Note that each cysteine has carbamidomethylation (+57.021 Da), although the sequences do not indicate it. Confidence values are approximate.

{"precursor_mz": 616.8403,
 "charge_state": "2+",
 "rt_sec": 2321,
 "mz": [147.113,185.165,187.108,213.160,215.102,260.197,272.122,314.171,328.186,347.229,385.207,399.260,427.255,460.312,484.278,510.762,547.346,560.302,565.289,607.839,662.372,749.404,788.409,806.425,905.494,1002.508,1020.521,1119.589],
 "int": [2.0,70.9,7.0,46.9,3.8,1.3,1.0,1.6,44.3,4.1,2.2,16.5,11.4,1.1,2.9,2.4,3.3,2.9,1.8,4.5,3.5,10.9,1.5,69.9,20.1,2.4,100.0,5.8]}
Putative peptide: LVDVGSDSLSLK (prob. 0.99)
Modifications: none
Calculated mass: 1231.6660 Da
Matched intensity: 99%
Cleavages seen: 11 of 11
Precursor neutral mass: 1231.666 Da
Residues the ladder does not order: none
Ions assigned:
147.11 y1
185.17 a2
187.11 int. VD-CO
213.16 b2
215.10 int. VD
260.20 y2
272.12 int. DVG
314.17 int. VDV
328.19 b3
347.23 y3
399.26 a4
427.26 b4
460.31 y4
484.28 b5
510.76 y10 2+
547.35 y5
560.30 y11 2+
607.84 precursor-H2O 2+
662.37 y6
749.40 y7
788.41 y8-H2O
806.43 y8
905.49 y9
1002.51 y10-H2O
1020.52 y10
1119.59 y11

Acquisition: Tandem mass spectra were obtained by HCD. The sample consists of synthetic peptides.